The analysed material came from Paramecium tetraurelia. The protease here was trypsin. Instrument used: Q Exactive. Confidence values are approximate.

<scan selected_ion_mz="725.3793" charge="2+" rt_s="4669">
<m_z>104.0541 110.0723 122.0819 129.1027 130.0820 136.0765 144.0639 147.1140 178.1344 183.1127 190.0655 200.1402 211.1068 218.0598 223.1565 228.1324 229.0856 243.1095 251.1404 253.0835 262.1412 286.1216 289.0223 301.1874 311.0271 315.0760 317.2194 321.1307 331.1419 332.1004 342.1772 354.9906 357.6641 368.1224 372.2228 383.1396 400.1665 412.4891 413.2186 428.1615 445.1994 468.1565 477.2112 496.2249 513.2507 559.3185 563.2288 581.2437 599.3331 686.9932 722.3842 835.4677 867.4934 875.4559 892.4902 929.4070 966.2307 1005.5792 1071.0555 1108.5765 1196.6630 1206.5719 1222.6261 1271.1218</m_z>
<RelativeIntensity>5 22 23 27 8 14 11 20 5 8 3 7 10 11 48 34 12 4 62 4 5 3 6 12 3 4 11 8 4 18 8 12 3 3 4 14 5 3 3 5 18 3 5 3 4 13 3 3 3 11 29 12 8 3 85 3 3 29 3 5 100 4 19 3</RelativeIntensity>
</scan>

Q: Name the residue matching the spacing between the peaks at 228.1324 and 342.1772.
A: That is a gap of 114.0448, so it matches asparagine (N) (residue mass 114.0429).

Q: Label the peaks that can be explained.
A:
mz,ion
892.49,y8
228.13,b2
722.38,y6
1005.58,y9
129.10,y1-H2O
147.11,y1
1222.63,y11
332.10,int(NNC)
136.08,imm. Y
559.32,y5
835.47,y7
317.22,y3
211.11,b2-NH3
342.18,b3
200.14,a2
1108.58,y10
477.21,int(YNQA)
428.16,b4-NH3
331.14,int(NCL)
875.46,y8-NH3

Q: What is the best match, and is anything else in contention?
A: INNCLGLYNQAVK (prob. 0.99)

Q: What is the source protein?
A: PCI domain-containing protein (GSPATT00005499001, A0BUN6), residues 439 to 451 (shared; other genes: 1).